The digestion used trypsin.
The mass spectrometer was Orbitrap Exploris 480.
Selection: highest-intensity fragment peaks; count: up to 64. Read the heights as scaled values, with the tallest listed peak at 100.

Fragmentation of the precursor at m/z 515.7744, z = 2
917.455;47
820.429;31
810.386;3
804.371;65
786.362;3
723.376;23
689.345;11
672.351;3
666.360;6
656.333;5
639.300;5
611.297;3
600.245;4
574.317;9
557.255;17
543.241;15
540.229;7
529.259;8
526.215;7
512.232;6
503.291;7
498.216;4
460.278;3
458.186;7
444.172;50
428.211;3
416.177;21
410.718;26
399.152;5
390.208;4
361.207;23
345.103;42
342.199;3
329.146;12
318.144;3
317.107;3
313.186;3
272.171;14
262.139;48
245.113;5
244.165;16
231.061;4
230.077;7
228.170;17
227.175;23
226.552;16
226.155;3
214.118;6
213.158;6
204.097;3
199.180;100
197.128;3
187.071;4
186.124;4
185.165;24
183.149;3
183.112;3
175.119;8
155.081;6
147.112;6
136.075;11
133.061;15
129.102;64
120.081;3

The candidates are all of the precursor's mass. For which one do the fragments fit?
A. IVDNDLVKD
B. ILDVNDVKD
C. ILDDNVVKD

The answer is C.

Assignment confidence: near certain, 99%
Annotated peaks:
mz,ion
199.180,a2
227.175,b2
245.113,y2-NH3
262.139,y2
313.186,NVV internal
329.146,DNV internal
342.199,b3
345.103,DDN internal
361.207,y3
428.211,DNVV internal
444.172,DDNV internal
458.186,LDDN internal
460.278,y4
574.317,y5
689.345,y6
786.362,y7-H2O
804.371,y7
917.455,y8